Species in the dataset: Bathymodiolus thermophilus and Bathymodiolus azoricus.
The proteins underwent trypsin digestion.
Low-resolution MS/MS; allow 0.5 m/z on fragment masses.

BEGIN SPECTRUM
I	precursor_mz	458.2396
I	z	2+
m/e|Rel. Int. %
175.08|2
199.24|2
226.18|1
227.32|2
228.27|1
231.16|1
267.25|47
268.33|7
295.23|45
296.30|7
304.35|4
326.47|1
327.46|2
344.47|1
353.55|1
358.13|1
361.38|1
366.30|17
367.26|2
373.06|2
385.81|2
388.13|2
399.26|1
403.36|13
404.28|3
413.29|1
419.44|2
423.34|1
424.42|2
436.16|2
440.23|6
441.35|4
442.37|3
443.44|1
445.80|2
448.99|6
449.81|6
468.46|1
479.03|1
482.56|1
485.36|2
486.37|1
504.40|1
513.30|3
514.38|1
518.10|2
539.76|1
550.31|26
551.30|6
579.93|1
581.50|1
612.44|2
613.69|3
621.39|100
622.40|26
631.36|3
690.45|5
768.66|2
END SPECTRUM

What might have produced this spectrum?
FFAFVER
Match confidence: confident

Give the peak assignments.
a2 267.25, b2 295.23, y2 304.35, b3 366.30, b3 iso1 367.26, y3 403.36, y3 iso1 404.28, a4 485.36, b4 513.30, b4 iso1 514.38, y4 550.31, y4 iso1 551.30, b5 612.44, y5 621.39, y5 iso1 622.40, y6 768.66

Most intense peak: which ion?
The annotation at m/z 621.39 is y5, which stands for the last 5 residues (AFVER), charge 1+.

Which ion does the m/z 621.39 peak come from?
m/z 621.39 = y5; the last 5 residues (AFVER), charge 1+.

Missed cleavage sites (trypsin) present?
There are none.